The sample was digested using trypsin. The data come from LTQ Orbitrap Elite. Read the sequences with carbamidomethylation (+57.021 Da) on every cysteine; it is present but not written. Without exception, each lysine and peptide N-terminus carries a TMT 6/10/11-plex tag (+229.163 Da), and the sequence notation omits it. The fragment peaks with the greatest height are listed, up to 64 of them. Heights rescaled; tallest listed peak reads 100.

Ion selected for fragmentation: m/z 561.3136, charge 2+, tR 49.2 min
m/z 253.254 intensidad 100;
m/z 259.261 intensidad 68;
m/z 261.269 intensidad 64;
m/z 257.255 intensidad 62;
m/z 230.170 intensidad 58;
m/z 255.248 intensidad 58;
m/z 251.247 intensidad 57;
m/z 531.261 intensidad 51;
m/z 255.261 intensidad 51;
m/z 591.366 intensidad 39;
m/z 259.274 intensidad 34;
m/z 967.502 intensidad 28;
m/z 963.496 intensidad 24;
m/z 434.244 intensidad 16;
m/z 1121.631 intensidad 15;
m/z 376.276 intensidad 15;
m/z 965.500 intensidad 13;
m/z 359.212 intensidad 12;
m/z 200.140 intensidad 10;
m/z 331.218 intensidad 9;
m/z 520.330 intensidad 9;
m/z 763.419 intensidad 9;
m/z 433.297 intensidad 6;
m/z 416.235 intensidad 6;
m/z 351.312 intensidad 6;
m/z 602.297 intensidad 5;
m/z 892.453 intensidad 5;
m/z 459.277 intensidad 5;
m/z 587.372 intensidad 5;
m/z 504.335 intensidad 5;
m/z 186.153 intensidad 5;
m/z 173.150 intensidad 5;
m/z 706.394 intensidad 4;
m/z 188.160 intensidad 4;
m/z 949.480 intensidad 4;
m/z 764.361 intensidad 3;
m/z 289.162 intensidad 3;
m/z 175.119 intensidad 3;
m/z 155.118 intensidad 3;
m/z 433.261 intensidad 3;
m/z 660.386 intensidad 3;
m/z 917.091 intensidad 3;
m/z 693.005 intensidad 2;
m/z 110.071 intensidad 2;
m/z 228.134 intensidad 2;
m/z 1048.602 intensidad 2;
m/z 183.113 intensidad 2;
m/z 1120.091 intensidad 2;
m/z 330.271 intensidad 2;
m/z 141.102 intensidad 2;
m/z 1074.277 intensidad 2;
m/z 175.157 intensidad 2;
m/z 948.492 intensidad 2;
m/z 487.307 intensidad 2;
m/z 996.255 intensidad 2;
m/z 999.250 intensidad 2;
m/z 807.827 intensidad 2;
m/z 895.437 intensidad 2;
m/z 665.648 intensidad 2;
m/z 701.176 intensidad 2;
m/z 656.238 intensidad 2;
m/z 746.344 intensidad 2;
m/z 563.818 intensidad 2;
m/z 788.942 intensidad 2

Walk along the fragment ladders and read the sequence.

Precursor at m/z 561.3136 and 2+, hence neutral mass 1120.613 Da.

y series, read from the C-terminus, starting from water plus a proton (19.018):
y1 376.276: +357.258 = K(+229.16)
y2 433.297: +57.021 = G
y3 520.330: +87.033 = S
y4 591.366: +71.036 = A
y5 706.394: +115.028 = tentatively D
y6 763.419: +57.025 = G
Last y -> MH+ (whole peptide): 358.20 = E with the terminal +229.16

Reading the b ions from the N-terminus, with a proton (1.007) as the start:
b1 359.212: +358.205 = E with the terminal +229.16
b2 416.235: +57.023 = G
b3 531.261: +115.026 = tentatively D
b4 602.297: +71.036 = A
The whole peptide (MH+ - H2O) lies 501.31 above the last b ion, matching a stretch that the mass alone does not identify

Combined: EG<115.026>ASGK. These steps give only the mass of each gap.

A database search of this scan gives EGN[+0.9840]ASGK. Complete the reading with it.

N[+0.9840] accounts for the 115.026 gap (calc. 115.027).
Total: 1120.613 Da calculated, 1120.613 Da from the precursor.

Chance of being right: 0.99
Explained peaks:
230.170,cleaved tag
331.218,a1
359.212,b1
376.276,y1
416.235,b2
433.297,y2
520.330,y3
531.261,b3
591.366,y4
602.297,b4
706.394,y5
763.419,y6